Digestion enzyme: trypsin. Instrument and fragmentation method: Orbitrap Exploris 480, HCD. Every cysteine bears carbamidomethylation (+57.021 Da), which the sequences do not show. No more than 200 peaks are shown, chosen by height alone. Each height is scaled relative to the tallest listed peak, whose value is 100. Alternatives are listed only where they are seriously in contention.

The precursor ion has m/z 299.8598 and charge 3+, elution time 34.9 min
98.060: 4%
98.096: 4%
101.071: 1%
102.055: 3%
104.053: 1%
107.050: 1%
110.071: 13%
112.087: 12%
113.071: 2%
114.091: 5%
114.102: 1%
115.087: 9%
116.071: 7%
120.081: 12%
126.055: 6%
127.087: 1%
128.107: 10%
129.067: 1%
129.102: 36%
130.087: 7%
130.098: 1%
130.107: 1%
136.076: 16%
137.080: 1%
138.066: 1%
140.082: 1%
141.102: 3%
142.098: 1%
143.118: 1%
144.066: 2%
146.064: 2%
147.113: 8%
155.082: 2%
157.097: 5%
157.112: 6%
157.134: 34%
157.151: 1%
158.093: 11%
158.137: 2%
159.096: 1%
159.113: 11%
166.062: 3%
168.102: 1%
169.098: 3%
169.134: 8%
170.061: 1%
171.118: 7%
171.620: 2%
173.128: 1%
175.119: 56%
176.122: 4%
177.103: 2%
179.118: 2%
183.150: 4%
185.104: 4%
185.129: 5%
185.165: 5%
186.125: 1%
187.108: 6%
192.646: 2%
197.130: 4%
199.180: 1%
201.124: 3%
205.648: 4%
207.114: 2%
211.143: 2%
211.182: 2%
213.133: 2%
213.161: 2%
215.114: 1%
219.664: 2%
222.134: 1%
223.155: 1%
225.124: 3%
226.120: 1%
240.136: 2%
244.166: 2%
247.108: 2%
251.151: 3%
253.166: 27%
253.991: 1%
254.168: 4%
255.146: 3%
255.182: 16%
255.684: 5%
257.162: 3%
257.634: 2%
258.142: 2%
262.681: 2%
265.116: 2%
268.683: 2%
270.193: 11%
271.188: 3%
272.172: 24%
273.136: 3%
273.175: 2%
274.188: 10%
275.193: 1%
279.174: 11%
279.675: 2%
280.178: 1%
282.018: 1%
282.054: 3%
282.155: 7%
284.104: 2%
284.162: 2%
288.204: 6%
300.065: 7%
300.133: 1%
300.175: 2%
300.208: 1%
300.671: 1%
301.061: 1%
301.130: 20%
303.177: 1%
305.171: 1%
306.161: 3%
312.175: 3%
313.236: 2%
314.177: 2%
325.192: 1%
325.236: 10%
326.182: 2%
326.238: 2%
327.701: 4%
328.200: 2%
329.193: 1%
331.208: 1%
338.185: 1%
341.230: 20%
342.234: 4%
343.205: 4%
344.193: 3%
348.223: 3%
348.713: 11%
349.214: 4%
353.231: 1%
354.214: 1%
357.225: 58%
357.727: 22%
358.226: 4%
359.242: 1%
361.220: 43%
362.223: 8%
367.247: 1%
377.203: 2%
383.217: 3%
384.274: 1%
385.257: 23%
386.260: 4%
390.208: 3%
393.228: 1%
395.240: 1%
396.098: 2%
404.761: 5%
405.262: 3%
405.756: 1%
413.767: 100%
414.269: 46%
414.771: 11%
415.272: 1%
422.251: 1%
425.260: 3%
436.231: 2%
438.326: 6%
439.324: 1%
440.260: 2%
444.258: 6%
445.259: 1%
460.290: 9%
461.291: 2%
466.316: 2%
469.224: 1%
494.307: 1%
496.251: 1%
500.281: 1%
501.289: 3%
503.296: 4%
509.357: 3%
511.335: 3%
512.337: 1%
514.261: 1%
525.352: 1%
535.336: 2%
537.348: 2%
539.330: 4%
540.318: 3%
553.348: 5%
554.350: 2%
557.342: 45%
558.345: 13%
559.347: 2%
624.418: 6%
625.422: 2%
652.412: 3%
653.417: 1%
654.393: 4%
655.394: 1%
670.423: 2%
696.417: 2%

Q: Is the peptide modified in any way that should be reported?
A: No reportable modification.

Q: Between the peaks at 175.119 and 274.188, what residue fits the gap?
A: The residue mass of valine (V) is 99.068, which matches the gap of 99.069.

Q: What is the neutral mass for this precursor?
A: Subtract 1.00728 from the m/z and multiply the result by 3: 896.558 Da.

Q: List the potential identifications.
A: ALRPVSVR (0.99)

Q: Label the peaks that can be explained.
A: 112.087 immonium R-NH3; 157.134 a2; 158.093 y1-NH3; 158.137 a2 iso1; 159.096 y1-NH3 iso1; 159.113 int(VS-CO); 169.098 int(VS-H2O); 169.134 int(PV-CO); 171.118 b3 2+; 171.620 b3 2+ iso1; 175.119 y1; 176.122 y1 iso1; 185.129 b2; 187.108 int(VS); 197.130 int(PV); 222.134 y4-NH3 2+; 257.162 y2-NH3; 270.193 int(LR); 274.188 y2; 275.193 y2 iso1; 279.174 y5 2+; 279.675 y5 2+ iso1; 280.178 y5 2+ iso2; 284.162 int(PVS); 313.236 a3; 341.230 b3; 342.234 b3 iso1; 344.193 y3-NH3; 348.223 y6-H2O 2+; 348.713 y6-NH3 2+; 349.214 y6-NH3 2+ iso1; 353.231 int(RPV); 357.225 y6 2+; 357.727 y6 2+ iso1; 358.226 y6 2+ iso2; 361.220 y3; 362.223 y3 iso1; 367.247 int(LRP); 404.761 y7-H2O 2+; 405.262 y7-H2O 2+ iso1; 413.767 y7 2+; 414.269 y7 2+ iso1; 414.771 y7 2+ iso2; 415.272 y7 2+ iso3; 440.260 int(RPVS); 460.290 y4; 461.291 y4 iso1; 466.316 int(LRPV); 509.357 a5; 537.348 b5; 539.330 y5-H2O; 540.318 y5-NH3; 557.342 y5; 558.345 y5 iso1; 559.347 y5 iso2; 696.417 y6-NH3

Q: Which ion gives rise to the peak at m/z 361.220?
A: For m/z 361.220, the assignment is y3: the last 3 residues (SVR), charge 1+.